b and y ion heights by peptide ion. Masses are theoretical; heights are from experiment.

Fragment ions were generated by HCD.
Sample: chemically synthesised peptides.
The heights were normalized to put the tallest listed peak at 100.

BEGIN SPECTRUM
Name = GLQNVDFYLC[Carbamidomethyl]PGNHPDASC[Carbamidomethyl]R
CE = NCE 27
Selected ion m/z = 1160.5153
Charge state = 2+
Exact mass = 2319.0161
peak  m/e  Height  Ion
1  175.119  13  y(1)+
2  493.219  29  y(4)+
3  705.298  92  y(6)+
4  842.357  26  y(7)+
5  847.364  20  y(14)++
6  937.441  15  b(8)+
7  1110.474  100  y(10)+
8  1270.505  56  y(11)+
9  1383.589  32  y(12)+
10  1546.653  17  y(13)+
11  1615.732  24  b(14)+
12  1693.721  20  y(14)+
13  1808.748  20  y(15)+
14  1827.812  15  b(16)+
END SPECTRUM

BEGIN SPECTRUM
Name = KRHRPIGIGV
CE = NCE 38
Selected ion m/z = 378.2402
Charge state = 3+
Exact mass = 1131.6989
peak  m/e  Height  Ion
1  118.086  66  y(1)+
2  175.108  39  y(2)+
3  285.203  11  b(2)+
4  289.685  13  b(4)++
5  338.212  8  b(5)++
6  422.262  7  b(3)+
7  423.264  100  b(7)++
8  508.317  11  b(9)++
9  578.363  8  b(4)+
10  845.522  8  b(7)+
END SPECTRUM

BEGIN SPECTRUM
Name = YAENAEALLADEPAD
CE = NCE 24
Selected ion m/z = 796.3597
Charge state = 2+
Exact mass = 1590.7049
peak  m/e  Height  Ion
1  205.082  4  y(2)+
2  235.108  2  b(2)+
3  302.135  100  y(3)+
4  364.150  2  b(3)+
5  431.177  6  y(4)+
6  478.193  2  b(4)+
7  546.204  3  y(5)+
8  549.230  3  b(5)+
9  617.241  19  y(6)+
10  678.273  4  b(6)+
11  730.325  20  y(7)+
12  749.310  6  b(7)+
13  843.409  5  y(8)+
14  862.394  13  b(8)+
15  914.447  3  y(9)+
16  975.478  14  b(9)+
17  1046.515  6  b(10)+
18  1161.542  3  b(11)+
19  1290.585  9  b(12)+
END SPECTRUM

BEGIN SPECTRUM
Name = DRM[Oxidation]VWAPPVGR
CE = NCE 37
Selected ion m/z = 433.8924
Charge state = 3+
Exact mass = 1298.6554
peak  m/e  Height  Ion
1  175.119  27  y(1)+
2  210.089  2  b(3)++
3  214.634  15  y(4)++
4  232.140  9  y(2)+
5  263.161  25  y(5)++
6  272.135  7  b(2)+
7  331.209  11  y(3)+
8  352.663  2  b(5)++
9  419.171  14  b(3)+
10  428.262  100  y(4)+
11  518.239  27  b(4)+
12  525.314  71  y(5)+
13  596.352  15  y(6)+
14  704.318  9  b(5)+
15  775.356  8  b(6)+
END SPECTRUM

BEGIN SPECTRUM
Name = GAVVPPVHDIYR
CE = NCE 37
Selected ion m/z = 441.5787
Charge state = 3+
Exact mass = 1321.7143
peak  m/e  Height  Ion
1  129.066  16  b(2)+
2  175.119  32  y(1)+
3  228.134  48  b(3)+
4  327.203  1  b(4)+
5  338.182  13  y(2)+
6  352.180  100  y(5)++
7  401.714  15  y(6)++
8  450.240  52  y(7)++
9  451.266  61  y(3)+
10  498.767  55  y(8)++
11  566.293  54  y(4)+
12  703.352  75  y(5)+
13  802.421  31  y(6)+
14  899.473  80  y(7)+
15  996.526  7  y(8)+
END SPECTRUM

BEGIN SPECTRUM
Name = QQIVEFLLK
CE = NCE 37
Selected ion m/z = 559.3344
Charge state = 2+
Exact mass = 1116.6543
peak  m/e  Height  Ion
1  147.113  88  y(1)+
2  257.124  27  b(2)+
3  260.197  100  y(2)+
4  370.208  8  b(3)+
5  373.281  41  y(3)+
6  520.349  60  y(4)+
7  598.320  2  b(5)+
8  649.392  88  y(5)+
9  748.460  95  y(6)+
10  861.544  53  y(7)+
11  989.603  2  y(8)+
END SPECTRUM

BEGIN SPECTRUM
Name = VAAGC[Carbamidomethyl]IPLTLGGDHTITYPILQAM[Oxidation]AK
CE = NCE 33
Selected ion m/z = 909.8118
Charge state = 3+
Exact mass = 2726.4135
peak  m/e  Height  Ion
1  147.113  17  y(1)+
2  171.113  23  b(2)+
3  218.150  19  y(2)+
4  242.150  30  b(3)+
5  299.171  15  b(4)+
6  365.185  38  y(3)+
7  436.222  50  y(4)+
8  444.255  6  y(8)++
9  459.202  13  b(5)+
10  564.281  41  y(5)+
11  572.286  13  b(6)+
12  677.365  45  y(6)+
13  790.449  9  y(7)+
14  866.440  18  y(16)++
15  883.471  7  b(9)+
16  887.502  100  y(8)+
17  922.982  12  y(17)++
18  973.506  32  y(18)++
19  1030.048  8  y(19)++
20  1050.565  32  y(9)+
21  1078.575  92  y(20)++
22  1151.613  44  y(10)+
23  1225.625  5  b(13)+
24  1264.697  22  y(11)+
25  1365.745  16  y(12)+
26  1502.804  12  y(13)+
27  1731.873  9  y(16)+
END SPECTRUM

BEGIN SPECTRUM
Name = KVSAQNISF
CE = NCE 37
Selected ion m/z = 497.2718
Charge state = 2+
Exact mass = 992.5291
peak  m/e  Height  Ion
1  166.086  100  y(1)+
2  228.171  6  b(2)+
3  253.118  60  y(2)+
4  257.653  5  b(5)++
5  314.674  3  b(6)++
6  315.203  6  b(3)+
7  366.202  1  y(3)+
8  371.216  1  b(7)++
9  386.240  13  b(4)+
10  414.732  1  b(8)++
11  514.298  20  b(5)+
12  628.341  49  b(6)+
13  741.425  10  b(7)+
14  828.457  3  b(8)+
END SPECTRUM

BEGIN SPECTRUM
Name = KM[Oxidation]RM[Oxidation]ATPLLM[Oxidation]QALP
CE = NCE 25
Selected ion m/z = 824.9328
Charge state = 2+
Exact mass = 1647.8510
peak  m/e  Height  Ion
1  116.071  2  y(1)+
2  229.155  2  y(2)+
3  428.250  1  y(4)+
4  537.794  1  b(9)++
5  611.311  3  b(10)++
6  650.311  1  b(5)+
7  675.341  10  b(11)++
8  710.859  47  b(12)++
9  751.359  4  b(6)+
10  767.401  100  b(13)++
11  898.507  1  y(8)+
12  961.496  2  b(8)+
13  1074.580  3  b(9)+
14  1221.615  2  b(10)+
END SPECTRUM

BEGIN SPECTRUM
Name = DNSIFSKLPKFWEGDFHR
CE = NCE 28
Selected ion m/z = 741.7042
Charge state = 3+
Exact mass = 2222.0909
peak  m/e  Height  Ion
1  175.119  16  y(1)+
2  230.077  38  b(2)+
3  312.178  3  y(2)+
4  317.109  42  b(3)+
5  430.193  10  b(4)+
6  459.246  19  y(3)+
7  473.712  7  y(7)++
8  547.246  11  y(8)++
9  574.273  2  y(4)+
10  577.262  6  b(5)+
11  631.295  34  y(5)+
12  639.348  10  b(11)++
13  659.820  38  y(10)++
14  716.362  21  y(11)++
15  732.388  4  b(12)++
16  760.337  31  y(6)+
17  780.410  11  y(12)++
18  792.389  3  b(7)+
19  796.909  3  b(13)++
20  823.926  33  y(13)++
21  882.933  5  b(15)++
22  897.460  100  y(14)++
23  905.473  13  b(8)+
24  946.417  28  y(7)+
25  954.002  20  y(15)++
26  997.518  20  y(16)++
27  1024.997  3  b(17)++
28  1093.485  16  y(8)+
29  1130.620  2  b(10)+
30  1221.580  2  y(9)+
31  1277.689  2  b(11)+
32  1318.633  11  y(10)+
END SPECTRUM

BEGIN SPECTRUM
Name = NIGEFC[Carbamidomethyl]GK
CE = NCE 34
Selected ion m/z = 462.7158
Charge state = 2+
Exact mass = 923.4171
peak  m/e  Height  Ion
1  147.113  8  y(1)+
2  204.134  27  y(2)+
3  228.134  13  b(2)+
4  285.156  1  b(3)+
5  364.165  61  y(3)+
6  511.233  37  y(4)+
7  640.276  8  y(5)+
8  697.297  100  y(6)+
9  810.381  3  y(7)+
END SPECTRUM

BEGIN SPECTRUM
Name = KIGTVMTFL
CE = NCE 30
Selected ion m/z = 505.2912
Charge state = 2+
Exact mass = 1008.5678
peak  m/e  Height  Ion
1  132.102  80  y(1)+
2  242.186  4  b(2)+
3  279.170  82  y(2)+
4  299.208  2  b(3)+
5  315.686  1  b(6)++
6  366.210  8  b(7)++
7  380.218  8  y(3)+
8  400.255  5  b(4)+
9  439.744  1  b(8)++
10  499.324  21  b(5)+
11  511.258  4  y(4)+
12  610.327  1  y(5)+
13  630.364  34  b(6)+
14  731.412  100  b(7)+
15  878.480  71  b(8)+
END SPECTRUM